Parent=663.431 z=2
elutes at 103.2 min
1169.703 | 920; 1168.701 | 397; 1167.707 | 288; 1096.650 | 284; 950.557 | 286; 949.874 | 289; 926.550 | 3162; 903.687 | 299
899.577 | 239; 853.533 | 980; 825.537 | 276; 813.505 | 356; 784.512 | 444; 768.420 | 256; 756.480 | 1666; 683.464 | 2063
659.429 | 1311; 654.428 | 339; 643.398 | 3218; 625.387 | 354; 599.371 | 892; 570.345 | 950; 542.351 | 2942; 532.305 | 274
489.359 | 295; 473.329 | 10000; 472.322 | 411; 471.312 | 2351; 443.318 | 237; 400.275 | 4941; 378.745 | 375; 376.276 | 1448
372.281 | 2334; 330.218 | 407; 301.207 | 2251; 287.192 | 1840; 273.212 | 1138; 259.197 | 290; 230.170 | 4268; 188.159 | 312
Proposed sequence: (tmt)-AVAATPIPK(tmt)
Confidence in the match: 99%
PTMs: a TMT 6/10/11-plex tag on the N-terminus and a TMT 6/10/11-plex tag on K9
Chemical formula: C56[13C]8H110N12[15N]2O15
Theoretical neutral mass: 1324.8484 Da
Cleavages seen: 7 of 8
Source protein: Dipeptidyl peptidase 1 (CTSC, P53634)
Protein positions: 454-462
Organism: Homo sapiens
Measured neutral mass: 1324.847 Da
Specificity: one end was not made by the enzyme
Order not fixed by the main ion series: P6-I7
Annotated peaks: 230.17 whole tag, 273.21 a1, 301.21 b1, 372.28 a2, 376.28 y1, 400.28 b2, 443.32 a3, 471.31 b3, 473.33 y2, 542.35 b4, 625.39 b5-18, 643.40 b5, 654.43 parent-18^2, 683.46 y4, 784.51 y5, 825.54 a7, 853.53 b7

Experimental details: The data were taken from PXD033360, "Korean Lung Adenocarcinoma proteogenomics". Species: Homo sapiens. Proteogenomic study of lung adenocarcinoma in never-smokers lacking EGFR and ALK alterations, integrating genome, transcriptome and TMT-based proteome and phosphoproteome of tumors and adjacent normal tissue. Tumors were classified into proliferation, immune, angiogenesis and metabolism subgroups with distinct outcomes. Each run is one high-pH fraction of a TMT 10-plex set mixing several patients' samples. The sample: material: lung tissue; clinical group: never-smoker lung adenocarcinoma without EGFR or ALK alteration; extract: tryptic peptides, high-pH reversed-phase fraction, global proteome; fraction: 12. The proteins had been digested by trypsin. Instrument: Q Exactive, HCD.